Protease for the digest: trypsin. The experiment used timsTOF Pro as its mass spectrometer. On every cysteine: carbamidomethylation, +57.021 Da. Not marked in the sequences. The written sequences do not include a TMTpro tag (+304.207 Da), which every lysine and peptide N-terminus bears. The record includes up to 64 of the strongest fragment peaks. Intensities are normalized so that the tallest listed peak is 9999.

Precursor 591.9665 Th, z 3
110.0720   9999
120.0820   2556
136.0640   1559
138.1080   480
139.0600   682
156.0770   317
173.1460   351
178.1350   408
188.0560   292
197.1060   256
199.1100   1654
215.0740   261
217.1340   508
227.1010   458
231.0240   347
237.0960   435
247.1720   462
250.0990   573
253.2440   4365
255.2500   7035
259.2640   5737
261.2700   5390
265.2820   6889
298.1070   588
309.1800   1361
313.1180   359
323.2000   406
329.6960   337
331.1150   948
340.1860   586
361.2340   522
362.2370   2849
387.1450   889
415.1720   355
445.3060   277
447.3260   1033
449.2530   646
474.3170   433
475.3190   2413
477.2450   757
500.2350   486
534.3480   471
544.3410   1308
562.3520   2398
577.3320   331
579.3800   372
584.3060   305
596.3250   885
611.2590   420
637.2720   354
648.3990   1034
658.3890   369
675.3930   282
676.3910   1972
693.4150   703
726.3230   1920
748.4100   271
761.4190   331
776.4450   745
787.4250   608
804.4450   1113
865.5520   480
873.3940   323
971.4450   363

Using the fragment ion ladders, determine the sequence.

The precursor has m/z 591.9665 and charge 3+, which gives a neutral mass of 1772.878 Da.

y-ion ladder, read starting at the C-terminus, from H2O plus a proton (19.018):
y? 387.1450: +368.1272 = an unresolved gap
y? 500.2350: +113.0900 = L/I
y? 726.3230: +226.0880 = perhaps E + P (order unknown)
y? 873.3940: +147.0710 = F
Taking the last y ion from MH+ leaves 900.49 = an unresolved gap

We read the b series from the N-terminus, starting from a proton (1.007):
b1 362.2370: +361.2297 = G with the terminal +304.21
b2 475.3190: +113.0820 = L/I
b3 562.3520: +87.0330 = S
b4 676.3910: +114.0390 = N
b5 804.4450: +128.0540 = Q

Between the cleavages of b 804.4450 and y 873.3940, by the precursor mass: 97.05 = P

So far the sequence reads GLSNQPF<gap 226.0880>L<gap 368.1272>, with masses in place of the unread parts. Read L as L or I.

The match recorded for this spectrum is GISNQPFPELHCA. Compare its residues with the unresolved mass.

226.0880: PE, 226.095 by calculation
368.1272: HC[+57.0215]A, 368.127 by calculation
Calculated mass 1772.884 Da; observed 1772.878 Da.

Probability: 99%
Matched peaks: {"387.1450": "y3", "500.2350": "y4", "726.3230": "y6", "873.3940": "y7", "362.2370": "b1", "475.3190": "b2", "562.3520": "b3", "676.3910": "b4", "804.4450": "b5", "611.2590": "y5-H2O", "544.3410": "b3-H2O", "658.3890": "b4-H2O", "787.4250": "b5-NH3", "447.3260": "a2", "648.3990": "a4", "340.1860": "internal PEL", "477.2450": "internal PELH", "584.3060": "internal PFPEL", "637.2720": "internal PELHC", "110.0720": "imm. H", "120.0820": "imm. F"}